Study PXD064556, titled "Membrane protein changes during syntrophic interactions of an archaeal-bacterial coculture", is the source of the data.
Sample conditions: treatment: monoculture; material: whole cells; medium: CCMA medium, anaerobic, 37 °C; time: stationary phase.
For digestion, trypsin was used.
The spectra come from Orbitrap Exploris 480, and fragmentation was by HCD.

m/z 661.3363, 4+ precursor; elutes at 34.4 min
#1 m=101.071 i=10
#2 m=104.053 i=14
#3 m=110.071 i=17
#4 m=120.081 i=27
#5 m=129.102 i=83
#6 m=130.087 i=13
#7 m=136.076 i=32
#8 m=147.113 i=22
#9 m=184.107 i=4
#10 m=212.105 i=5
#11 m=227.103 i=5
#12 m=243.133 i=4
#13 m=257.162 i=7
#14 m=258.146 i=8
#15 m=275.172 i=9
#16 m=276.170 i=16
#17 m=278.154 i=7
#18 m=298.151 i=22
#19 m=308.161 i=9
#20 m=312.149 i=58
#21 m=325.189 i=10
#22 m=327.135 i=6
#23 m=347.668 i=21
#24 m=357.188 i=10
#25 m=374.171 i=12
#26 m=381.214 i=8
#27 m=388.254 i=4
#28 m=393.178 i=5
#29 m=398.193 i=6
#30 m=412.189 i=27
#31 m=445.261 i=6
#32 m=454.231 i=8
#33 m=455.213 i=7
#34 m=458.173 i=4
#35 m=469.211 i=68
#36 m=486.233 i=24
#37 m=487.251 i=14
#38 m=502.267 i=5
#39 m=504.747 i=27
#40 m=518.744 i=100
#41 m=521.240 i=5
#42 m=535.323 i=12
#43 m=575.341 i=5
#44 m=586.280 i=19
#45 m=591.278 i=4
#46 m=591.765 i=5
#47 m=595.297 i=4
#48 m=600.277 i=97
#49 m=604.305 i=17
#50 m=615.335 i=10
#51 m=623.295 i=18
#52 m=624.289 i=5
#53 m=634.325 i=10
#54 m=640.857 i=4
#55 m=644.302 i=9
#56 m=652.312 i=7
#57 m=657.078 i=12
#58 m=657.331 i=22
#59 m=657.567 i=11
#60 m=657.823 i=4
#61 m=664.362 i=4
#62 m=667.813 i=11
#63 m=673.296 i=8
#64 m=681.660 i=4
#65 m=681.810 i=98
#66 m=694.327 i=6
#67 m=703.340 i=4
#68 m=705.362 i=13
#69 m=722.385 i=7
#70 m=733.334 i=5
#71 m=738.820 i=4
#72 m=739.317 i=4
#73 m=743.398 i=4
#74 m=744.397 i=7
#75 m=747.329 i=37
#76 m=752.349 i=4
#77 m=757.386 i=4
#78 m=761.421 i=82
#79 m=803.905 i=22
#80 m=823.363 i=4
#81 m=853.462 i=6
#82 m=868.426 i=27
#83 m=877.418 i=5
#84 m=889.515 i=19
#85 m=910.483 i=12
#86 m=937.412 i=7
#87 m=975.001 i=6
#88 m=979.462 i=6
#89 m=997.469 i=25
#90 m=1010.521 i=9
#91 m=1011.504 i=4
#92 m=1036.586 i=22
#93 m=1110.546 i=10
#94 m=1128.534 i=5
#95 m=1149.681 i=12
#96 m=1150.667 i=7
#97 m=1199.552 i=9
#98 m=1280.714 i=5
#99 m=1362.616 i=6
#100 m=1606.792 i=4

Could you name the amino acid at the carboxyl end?
Lysine, K.

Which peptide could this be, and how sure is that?
RAEEHAENVYYMLFKPEFLQK (confidence 99%)

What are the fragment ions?
101.071 immonium Q, 104.053 immonium M, 110.071 immonium H, 120.081 immonium F, 129.102 y1-H2O, 130.087 y1-NH3, 136.076 immonium Y, 147.113 y1, 227.103 internal PE, 257.162 y2-H2O, 258.146 y2-NH3, 275.172 y2, 276.170 internal FK, 312.149 b5++, 327.135 internal YY, 347.668 b6++, 357.188 b3, 374.171 internal PEF, 381.214 y6++, 388.254 y3, 412.189 b7++, 445.261 y7++, 458.173 internal YYM, 469.211 b8++, 486.233 b4, 502.267 internal FKPE, 518.744 b9++, 535.323 y4, 575.341 y9++, 591.278 b10-H2O++, 591.765 b10-NH3++, 595.297 a5, 600.277 b10++, 623.295 b5, 640.857 y10++, 657.078 prec-NH3++++, 657.331 prec-NH3++++ isotope, 664.362 y5, 673.296 b11-NH3++, 681.810 b11++, 694.327 b6, 703.340 b17+++, 722.385 y11++, 738.820 b12-NH3++, 739.317 b12-NH3++ isotope, 744.397 y6-NH3, 747.329 b12++, 752.349 b18+++, 761.421 y6, 823.363 b7, 853.462 y13++, 877.418 b14++, 889.515 y7, 910.483 y14++, 937.412 b8, 975.001 y15++, 1010.521 y16++, 1036.586 y8, 1149.681 y9, 1199.552 b10, 1280.714 y10, 1362.616 b11
Likely co-fragmented peptide: NPLEYALQDMK (2+), giving 212.105 b2, 278.154 y2, 325.189 b3, 454.231 b4, 521.240 y4, 634.325 y5, 705.362 y6, 868.426 y7, 997.469 y8, 1110.546 y9